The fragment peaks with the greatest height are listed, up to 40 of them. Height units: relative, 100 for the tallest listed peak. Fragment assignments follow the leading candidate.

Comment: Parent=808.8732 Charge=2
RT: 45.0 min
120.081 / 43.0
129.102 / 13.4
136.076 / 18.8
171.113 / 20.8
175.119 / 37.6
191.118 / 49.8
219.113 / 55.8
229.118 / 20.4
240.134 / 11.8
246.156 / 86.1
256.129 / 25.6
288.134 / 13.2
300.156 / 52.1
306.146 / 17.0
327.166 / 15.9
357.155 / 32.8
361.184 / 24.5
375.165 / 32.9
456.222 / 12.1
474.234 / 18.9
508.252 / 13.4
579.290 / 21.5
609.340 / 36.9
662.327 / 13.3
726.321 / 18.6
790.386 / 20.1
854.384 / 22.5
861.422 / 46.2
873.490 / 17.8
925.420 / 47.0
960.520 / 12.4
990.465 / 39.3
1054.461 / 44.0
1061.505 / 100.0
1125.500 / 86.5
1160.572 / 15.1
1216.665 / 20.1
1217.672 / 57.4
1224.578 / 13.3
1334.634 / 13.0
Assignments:
1061.505 → y10-CH4SO
1125.500 → y10
246.156 → y2
219.113 → b2
300.156 → int. VAE
191.118 → a2
925.420 → y8
861.422 → y8-CH4SO
1054.461 → y9
120.081 → imm F
990.465 → y9-CH4SO
175.119 → y1
375.165 → b4-H2O
361.184 → y3
854.384 → y7
579.290 → y5
171.113 → int. VA
790.386 → y7-CH4SO
474.234 → b5-H2O
726.321 → y6
306.146 → b3
1160.572 → y11-CH4SO
508.252 → y4
662.327 → y6-CH4SO
1224.578 → y11
288.134 → b3-H2O
1334.634 → y13-CH4SO
Rank 1: AFSSVAEAQM(ox)AFDAR, very high
Modifications: oxidation on M10 | Mass error: +1.1 ppm | Backbone bonds with an ion: 13 of 14 | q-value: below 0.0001 | From protein: DNA-directed RNA polymerase subunit beta' (rpoC, Q0RRS9) | Residues: 601-615 | Neutral mass: 1615.732 Da | Residues whose order the peaks leave open: A1-F2

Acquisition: The sample under study is from Frankia alni ACN14a. The sample: strain: ACN14a. The sample was digested using trypsin. Mass spectrometer used: Q Exactive.